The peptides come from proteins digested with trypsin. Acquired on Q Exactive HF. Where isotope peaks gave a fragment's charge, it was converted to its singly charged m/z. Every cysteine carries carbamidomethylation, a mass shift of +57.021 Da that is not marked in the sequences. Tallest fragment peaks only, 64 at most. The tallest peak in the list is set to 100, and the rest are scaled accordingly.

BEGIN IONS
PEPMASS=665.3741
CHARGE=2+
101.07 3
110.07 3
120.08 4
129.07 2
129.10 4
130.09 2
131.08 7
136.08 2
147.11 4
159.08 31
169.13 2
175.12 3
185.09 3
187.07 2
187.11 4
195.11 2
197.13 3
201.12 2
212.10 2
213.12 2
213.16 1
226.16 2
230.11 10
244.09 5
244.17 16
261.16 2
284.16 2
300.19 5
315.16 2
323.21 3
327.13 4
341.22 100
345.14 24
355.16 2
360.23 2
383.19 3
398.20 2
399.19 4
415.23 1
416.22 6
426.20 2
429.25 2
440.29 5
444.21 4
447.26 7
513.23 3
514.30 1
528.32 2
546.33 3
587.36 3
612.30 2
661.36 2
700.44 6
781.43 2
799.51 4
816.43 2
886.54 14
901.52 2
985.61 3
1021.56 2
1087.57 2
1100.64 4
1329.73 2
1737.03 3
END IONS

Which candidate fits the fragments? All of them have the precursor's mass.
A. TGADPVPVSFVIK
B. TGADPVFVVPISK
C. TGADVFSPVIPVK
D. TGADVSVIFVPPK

D = TGADVSVIFVPPK.

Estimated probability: 0.99
Peak annotations: y(1) 147.11 | y(2) 244.17 | y(3) 341.22 | y(4) 440.29 | y(5) 587.36 | y(6) 700.44 | y(7) 799.51 | y(8) 886.54 | y(9) 985.61 | y(10) 1100.64 | b(2) 159.08 | b(3) 230.11 | b(4) 345.14 | b(5) 444.21 | y(1)-18 129.10 | y(1)-17 130.09 | y(2)-18 226.16 | y(3)-18 323.21 | b(3)-18 212.10 | b(4)-18 327.13 | b(5)-18 426.20 | b(6)-18 513.23 | b(7)-18 612.30 | a(2) 131.08 | a(5) 416.22 | internal GA-28 101.07 | internal GA 129.07 | internal VP-28 169.13 | internal AD 187.07 | internal VS 187.11 | internal PP 195.11 | internal VP 197.13 | internal VI 213.16 | internal GAD 244.09 | internal IF 261.16 | internal SVI 300.19 | internal VIF 360.23 | internal SVIF 447.26 | Imm-F 120.08